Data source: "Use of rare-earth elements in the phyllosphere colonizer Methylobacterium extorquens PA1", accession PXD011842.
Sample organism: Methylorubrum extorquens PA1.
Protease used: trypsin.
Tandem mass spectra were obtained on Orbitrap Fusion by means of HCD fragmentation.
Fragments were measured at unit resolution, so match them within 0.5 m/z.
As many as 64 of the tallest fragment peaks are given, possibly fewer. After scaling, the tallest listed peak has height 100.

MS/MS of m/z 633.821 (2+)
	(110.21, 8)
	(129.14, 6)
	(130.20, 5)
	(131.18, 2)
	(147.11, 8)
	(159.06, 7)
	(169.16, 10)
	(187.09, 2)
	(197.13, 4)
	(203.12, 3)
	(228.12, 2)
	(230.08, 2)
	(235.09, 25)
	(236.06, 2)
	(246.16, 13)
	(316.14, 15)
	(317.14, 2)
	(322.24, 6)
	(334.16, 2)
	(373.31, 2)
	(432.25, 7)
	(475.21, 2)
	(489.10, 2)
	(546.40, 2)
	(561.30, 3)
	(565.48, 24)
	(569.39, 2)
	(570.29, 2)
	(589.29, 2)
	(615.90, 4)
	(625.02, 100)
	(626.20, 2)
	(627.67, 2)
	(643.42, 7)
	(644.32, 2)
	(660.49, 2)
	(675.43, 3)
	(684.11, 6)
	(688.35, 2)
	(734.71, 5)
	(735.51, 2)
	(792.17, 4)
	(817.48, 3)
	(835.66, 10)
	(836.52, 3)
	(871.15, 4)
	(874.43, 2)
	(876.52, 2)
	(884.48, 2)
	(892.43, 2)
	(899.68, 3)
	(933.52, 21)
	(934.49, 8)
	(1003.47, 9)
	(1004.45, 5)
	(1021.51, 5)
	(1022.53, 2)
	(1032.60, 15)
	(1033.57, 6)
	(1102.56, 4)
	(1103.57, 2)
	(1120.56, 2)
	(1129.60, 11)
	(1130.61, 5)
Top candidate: HPVGSEVEGEVK, probability 99%
Modified residues: none | Theoretical neutral mass: 1265.6252 Da | Intensity explained: 73% | Protein match: 30S ribosomal protein S1 (rpsA, A0A1S1P200) | Location: 371-382 | Neutral mass: 1265.627 Da | Order taken from the database: G4-E6
Interpreted peaks:
625.02 → precursor-H2O++
235.09 → b2
565.48 → y11++
933.52 → y9
1032.60 → y10
316.14 → b3-H2O
246.16 → y2
1129.60 → y11
1003.47 → b10-H2O
147.11 → y1
934.49 → y9 13C
643.42 → y6-NH3
432.25 → y4
129.14 → y1-H2O
1033.57 → y10 13C
1021.51 → b10
1130.61 → y11 13C
1004.45 → b10-H2O 13C
1102.56 → b11-H2O
817.48 → b8-H2O
561.30 → y5
1022.53 → b10 13C
660.49 → y6
688.35 → b7-H2O
1120.56 → b11
644.32 → y6-NH3 13C
589.29 → b6-H2O
892.43 → b9
874.43 → b9-H2O
334.16 → b3